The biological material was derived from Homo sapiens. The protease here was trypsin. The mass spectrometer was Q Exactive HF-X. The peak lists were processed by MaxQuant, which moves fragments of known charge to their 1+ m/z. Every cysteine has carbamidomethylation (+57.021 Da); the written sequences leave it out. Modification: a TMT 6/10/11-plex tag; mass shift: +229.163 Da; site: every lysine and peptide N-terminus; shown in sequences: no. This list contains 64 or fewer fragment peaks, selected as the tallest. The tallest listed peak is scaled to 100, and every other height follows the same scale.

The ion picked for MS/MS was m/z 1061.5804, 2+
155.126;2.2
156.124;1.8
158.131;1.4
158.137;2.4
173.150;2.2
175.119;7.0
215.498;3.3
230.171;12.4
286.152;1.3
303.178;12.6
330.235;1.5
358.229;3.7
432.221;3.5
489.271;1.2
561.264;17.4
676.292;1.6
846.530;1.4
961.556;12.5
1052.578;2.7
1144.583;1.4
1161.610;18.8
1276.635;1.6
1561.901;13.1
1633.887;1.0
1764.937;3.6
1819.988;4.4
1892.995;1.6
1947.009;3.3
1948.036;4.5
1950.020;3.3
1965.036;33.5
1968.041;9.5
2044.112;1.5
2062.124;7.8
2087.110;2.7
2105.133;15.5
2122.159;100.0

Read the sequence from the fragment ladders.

For the precursor at m/z 1061.5804 in charge state 2+, the neutral mass is 2121.146 Da.

y series, C-terminal residue first, counted from water plus a proton (19.018):
y1 175.119: +156.101 = R
y2 303.178: +128.059 = Q
y3 432.221: +129.043 = E
y4 561.264: +129.043 = E
y5 676.292: +115.028 = D
y7 1161.610: +485.318 = perhaps K(+229.16) + Q (order unknown)
y8 1276.635: +115.025 = D
y9 1633.887: +357.252 = K(+229.16)
y10 1764.937: +131.050 = M
Last y ion to MH+: 357.22 = Q with the terminal +229.16

b ions read from the N-terminal end; the starting point is a proton (1.007):
b1 358.229: +357.222 = Q with the terminal +229.16
b2 489.271: +131.042 = M
b3 846.530: +357.259 = K(+229.16)
b4 961.556: +115.026 = D
b? 1561.901: +600.345 = an open gap
b? 1819.988: +258.087 = possibly E + E
b? 1948.036: +128.048 = Q
Remaining mass between the last b ion and MH+ - H2O: 156.11 = R

Result: QMKD[485.318]DEEQR, incomplete where a mass is shown.

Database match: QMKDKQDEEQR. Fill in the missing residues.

485.318 Da is K(tmt)Q, whose residues add up to 485.316.
The whole peptide comes to 2121.146 Da, against 2121.146 measured.

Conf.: high
Peak labels:
y1 175.119
cleaved tag 230.171
y2-NH3 286.152
y2 303.178
a1 330.235
b1 358.229
y3 432.221
b2 489.271
y4 561.264
y5 676.292
b3 846.530
b4 961.556
prec-H2O(2+) 1052.578
y7-NH3 1144.583
y7 1161.610
y8 1276.635
b7 1561.901
y9 1633.887
y10 1764.937
b9 1819.988
b10 1948.036
prec 2122.159